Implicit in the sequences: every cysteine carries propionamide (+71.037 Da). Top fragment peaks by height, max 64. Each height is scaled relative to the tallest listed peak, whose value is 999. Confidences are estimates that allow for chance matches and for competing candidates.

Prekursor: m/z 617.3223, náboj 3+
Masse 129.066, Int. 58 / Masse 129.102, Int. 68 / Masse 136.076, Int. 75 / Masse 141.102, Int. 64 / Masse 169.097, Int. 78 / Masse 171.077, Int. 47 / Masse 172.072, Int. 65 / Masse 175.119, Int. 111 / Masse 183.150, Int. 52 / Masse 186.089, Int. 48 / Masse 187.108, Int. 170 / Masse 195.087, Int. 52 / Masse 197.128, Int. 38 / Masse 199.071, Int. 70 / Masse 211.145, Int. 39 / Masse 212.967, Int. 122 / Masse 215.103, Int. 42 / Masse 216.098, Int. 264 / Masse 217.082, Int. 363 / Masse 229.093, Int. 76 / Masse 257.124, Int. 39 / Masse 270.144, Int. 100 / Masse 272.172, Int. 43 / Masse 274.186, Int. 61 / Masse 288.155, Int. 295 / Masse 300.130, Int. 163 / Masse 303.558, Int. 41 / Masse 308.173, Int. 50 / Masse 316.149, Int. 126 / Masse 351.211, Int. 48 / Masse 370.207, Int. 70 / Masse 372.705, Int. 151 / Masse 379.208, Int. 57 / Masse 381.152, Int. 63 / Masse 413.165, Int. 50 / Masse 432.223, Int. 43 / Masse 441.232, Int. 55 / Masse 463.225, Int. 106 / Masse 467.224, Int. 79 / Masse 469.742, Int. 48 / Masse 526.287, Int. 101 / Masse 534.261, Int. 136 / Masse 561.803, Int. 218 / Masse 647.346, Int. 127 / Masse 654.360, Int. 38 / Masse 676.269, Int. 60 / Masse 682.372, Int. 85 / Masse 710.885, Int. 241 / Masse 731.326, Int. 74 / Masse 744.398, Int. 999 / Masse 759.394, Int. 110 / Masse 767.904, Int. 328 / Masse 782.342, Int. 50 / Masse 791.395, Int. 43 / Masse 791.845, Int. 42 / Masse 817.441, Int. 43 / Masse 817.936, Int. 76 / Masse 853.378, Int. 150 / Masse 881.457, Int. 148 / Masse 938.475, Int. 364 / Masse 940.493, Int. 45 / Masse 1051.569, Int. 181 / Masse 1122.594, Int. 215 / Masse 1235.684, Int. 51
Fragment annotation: 129.066 = internal GA; 172.072 = internal NG; 175.119 = y1; 183.150 = internal PL-CO; 186.089 = internal GGA; 187.108 = internal N[Deamidated]V-CO; 195.087 = internal GH; 199.071 = b2-H2O; 211.145 = internal PL; 215.103 = internal N[Deamidated]V; 216.098 = internal AGS; 217.082 = b2; 229.093 = internal NGG; 288.155 = a3; 300.130 = internal NGGA; 308.173 = internal LGH; 316.149 = b3; 372.705 = y8^2; 379.208 = internal ALGH; 413.165 = b4-NH3; 432.223 = y9-H2O^2; 441.232 = y9^2; 463.225 = y5; 469.742 = y10^2; 526.287 = y11^2; 534.261 = y6; 561.803 = y12^2; 647.346 = y7; 682.372 = y15^2; 710.885 = y16^2; 744.398 = y8; 759.394 = y17-NH3^2; 767.904 = y17^2; 817.441 = y18^2; 817.936 = y18^2 iso1; 881.457 = y9; 938.475 = y10; 1051.569 = y11; 1122.594 = y12; 1235.684 = y13
Shortlist:
- TN[Deamidated]VNGGAIALGHPLAGSGSR | 95%
Chemical formula: C77H128N26O27
Cleavages seen: 14 of 19
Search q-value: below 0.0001
Protein: 3-ketoacyl-CoA thiolase, mitochondrial (ACAA2, Q3T0R7)
Location: 341-360
Organism: Bos taurus
Measured neutral mass: 1848.945 Da
Order not shown by the fragments: T1-N2, G6-A7, G16-S19

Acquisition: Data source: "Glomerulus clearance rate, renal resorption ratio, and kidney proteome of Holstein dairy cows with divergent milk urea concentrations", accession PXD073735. Sample origin: Bos taurus. The sample: strain: German Holstein; material: kidney cortex and medulla; medium: total mixed ration, 15% crude protein. Proteins were digested with trypsin. Acquisition instrument: Q Exactive HF.